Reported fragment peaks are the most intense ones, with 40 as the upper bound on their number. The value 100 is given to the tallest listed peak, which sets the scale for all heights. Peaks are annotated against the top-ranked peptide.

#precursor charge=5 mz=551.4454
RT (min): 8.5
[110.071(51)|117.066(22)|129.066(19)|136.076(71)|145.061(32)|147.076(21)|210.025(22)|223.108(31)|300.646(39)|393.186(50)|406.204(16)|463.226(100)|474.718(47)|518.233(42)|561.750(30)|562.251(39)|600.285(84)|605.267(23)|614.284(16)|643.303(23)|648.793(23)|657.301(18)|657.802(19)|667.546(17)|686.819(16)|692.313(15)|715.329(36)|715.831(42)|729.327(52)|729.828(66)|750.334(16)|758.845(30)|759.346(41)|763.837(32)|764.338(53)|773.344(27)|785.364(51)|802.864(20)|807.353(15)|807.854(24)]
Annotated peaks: y4 = 406.204, y5 +G = 463.226, y6 +H = 600.285, y6^2+ = 300.646, y8 +GQ = 785.364, y8^2+ = 393.186, y9^2+ +Y = 474.718, y10^2+ +S = 518.233, y11^2+ +S = 561.750, y12^2+ +S = 605.267, b2 +SG = 145.061, b13^2+ = 657.301, b15^2+ +SG = 729.327, b16-H2O^2+ = 763.837, b17-H2O^2+ = 807.353, a2 = 117.066, imm(H) = 110.071, imm(Y) = 136.076, y11^2+ M+1 = 562.251, b13^2+ M+1 = 657.802, b15^2+ M+1 = 729.828, b16-H2O^2+ M+1 = 764.338, b17-H2O^2+ M+1 = 807.854
Rank 1: SGQSSRGERHGSSSGSSSSYGQHGSGSR
Confidence: 90%
Intensity explained: 70%
Cleavages seen: 11 of 27
Protein match: Hornerin (HRNR, Q86YZ3)
Order not shown by the fragments: S1-G2, Q3-S13, S14-G15, G21-Q22, S25-R28

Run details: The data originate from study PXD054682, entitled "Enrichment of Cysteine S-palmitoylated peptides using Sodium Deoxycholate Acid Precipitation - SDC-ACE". Species listed for the study: Acyrthosiphon pisum and Mus musculus. Sample conditions: material: tissue membrane protein fraction (pooled TMT mix of six tissues); tmt channels: kidney, heart, brain, liver, brown adipose tissue, white adipose tissue (2 replicates each), tissue mixture; extract: SDC-ACE enriched de-palmitoylated peptides; method: TMTpro labelling, high pH RP fractionation, Orbitrap Exploris 480, HCD; fraction: high pH fraction 02. The digest was prepared with trypsin. Note that fragmentation was by HCD.